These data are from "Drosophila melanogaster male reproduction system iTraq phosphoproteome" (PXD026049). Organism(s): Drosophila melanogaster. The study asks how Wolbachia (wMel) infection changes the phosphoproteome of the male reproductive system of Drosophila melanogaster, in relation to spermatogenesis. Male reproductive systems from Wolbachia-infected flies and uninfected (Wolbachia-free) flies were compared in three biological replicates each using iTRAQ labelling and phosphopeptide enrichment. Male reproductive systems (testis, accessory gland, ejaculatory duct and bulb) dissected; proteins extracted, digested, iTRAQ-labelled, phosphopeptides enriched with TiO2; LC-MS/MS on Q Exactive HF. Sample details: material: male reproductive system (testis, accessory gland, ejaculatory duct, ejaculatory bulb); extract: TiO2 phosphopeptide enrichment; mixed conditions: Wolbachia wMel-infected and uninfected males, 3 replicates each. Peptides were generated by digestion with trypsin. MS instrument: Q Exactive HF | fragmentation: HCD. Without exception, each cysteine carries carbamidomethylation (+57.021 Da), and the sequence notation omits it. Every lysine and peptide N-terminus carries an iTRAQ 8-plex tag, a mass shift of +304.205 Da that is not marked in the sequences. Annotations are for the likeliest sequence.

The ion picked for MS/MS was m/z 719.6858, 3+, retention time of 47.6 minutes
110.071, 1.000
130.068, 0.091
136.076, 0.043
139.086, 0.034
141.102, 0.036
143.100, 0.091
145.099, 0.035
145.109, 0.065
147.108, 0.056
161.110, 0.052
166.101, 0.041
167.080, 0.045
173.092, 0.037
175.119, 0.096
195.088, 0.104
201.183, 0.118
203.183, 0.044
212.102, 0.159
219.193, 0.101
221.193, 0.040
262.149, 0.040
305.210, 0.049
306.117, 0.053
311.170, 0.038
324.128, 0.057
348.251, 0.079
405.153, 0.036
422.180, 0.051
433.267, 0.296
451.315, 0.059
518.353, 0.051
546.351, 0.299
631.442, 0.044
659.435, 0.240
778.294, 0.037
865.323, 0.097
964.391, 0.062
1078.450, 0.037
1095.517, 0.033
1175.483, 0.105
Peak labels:
  175.119 y1 +R
  262.149 y2 +S
  422.180 y3 +C
  778.294 y5 +Y(+79.97)I
  865.323 y6 +S
  964.391 y7 +V
  1175.483 y9 +PN
  433.267 b1 +Q
  546.351 b2 +L
  659.435 b3 +L
  405.153 y3-17
  518.353 a2
  631.442 a3
  195.088 int(HG)
  212.102 int(PN)
  306.117 int(HGE-18)
  311.170 int(PNV)
  324.128 int(HGE)
  110.071 imm H
  136.076 imm Y
  305.210 cleaved tag
Possible peptides:
1. QLLHGEPNVSY(+79.97)ICSR - confident, 99%
Modified residues: phosphorylation on Y11; Formula: C83[13C]7H146N26[15N]O30PS; Theoretical neutral mass: 2156.0392 Da; Precursor mass error: -1.7 ppm; Share of listed intensity explained: 73%; Cleavages seen: 10 of 14; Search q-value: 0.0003; Measured neutral mass: 2156.036 Da